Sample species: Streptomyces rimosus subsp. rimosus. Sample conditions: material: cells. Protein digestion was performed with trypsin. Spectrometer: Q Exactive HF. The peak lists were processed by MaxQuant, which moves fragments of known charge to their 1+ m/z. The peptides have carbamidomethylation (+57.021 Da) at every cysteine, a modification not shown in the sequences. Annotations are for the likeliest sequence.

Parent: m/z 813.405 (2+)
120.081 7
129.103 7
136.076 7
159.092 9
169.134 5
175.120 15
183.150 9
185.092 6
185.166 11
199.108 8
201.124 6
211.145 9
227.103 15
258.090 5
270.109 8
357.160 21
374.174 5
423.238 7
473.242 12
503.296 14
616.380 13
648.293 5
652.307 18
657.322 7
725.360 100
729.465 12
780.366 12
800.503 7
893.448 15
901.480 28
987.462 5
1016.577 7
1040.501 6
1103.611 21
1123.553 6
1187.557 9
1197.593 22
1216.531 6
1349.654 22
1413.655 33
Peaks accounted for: 175.120 y1 +R, 423.238 y3 +FT, 652.307 y6 +GGD, 780.366 y7 +Q, 893.448 y8 +L, 1187.557 y10 +FM[Oxidation], 1413.655 y12 +PE, 1123.553 y10-CH4SO, 1349.654 y12-CH4SO, 185.166 a2, 374.174 int PEF, 120.081 F immonium
Best hit: VIPEFM[Oxidation]LQGGDFTR (confident)
Modifications: oxidation on M6 | Calculated monoisotopic mass: 1624.7919 Da | Bond coverage: 7 of 13 | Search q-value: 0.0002 | From protein: Peptidyl-prolyl cis-trans isomerase (ppiA, A0ABY3Z806) | Precursor neutral mass: 1624.795 Da